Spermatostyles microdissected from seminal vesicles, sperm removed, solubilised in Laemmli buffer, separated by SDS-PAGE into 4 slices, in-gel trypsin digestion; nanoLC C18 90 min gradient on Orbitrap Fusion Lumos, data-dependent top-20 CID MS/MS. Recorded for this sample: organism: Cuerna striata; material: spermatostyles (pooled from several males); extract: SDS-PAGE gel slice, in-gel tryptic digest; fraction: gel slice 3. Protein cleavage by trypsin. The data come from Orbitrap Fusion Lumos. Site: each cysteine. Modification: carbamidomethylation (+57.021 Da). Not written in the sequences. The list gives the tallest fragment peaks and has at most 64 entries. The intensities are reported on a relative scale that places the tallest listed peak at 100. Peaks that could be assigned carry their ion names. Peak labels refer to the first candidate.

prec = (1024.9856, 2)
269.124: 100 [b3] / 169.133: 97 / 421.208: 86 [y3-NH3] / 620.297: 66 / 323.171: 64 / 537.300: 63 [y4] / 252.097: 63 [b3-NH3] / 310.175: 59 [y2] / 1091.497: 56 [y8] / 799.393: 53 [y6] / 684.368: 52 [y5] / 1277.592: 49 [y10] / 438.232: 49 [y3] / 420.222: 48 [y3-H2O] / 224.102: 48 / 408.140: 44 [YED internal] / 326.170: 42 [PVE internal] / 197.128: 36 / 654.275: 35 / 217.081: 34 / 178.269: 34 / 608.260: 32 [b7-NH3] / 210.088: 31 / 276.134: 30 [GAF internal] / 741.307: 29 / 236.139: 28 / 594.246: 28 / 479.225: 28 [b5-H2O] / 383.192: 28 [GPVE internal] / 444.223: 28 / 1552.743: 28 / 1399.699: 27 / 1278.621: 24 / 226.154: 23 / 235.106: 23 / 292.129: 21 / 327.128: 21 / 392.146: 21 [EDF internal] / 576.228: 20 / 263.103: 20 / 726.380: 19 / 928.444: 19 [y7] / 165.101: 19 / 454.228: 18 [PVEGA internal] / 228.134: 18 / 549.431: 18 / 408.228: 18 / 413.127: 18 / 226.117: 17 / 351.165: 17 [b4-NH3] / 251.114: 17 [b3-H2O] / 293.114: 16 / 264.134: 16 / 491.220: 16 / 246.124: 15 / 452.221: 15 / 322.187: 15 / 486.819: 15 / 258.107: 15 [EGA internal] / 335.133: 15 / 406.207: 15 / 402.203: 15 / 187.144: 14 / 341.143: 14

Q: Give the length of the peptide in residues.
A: Residues: 18.

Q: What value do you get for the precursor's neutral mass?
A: The expression (m/z − 1.00728) × 2 evaluates to 2047.957 Da.

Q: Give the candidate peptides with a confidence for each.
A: NGPVEGAFSVYEDFVQYK
Match probability: 99%
Runners-up: -

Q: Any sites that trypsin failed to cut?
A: Missed sites: 0.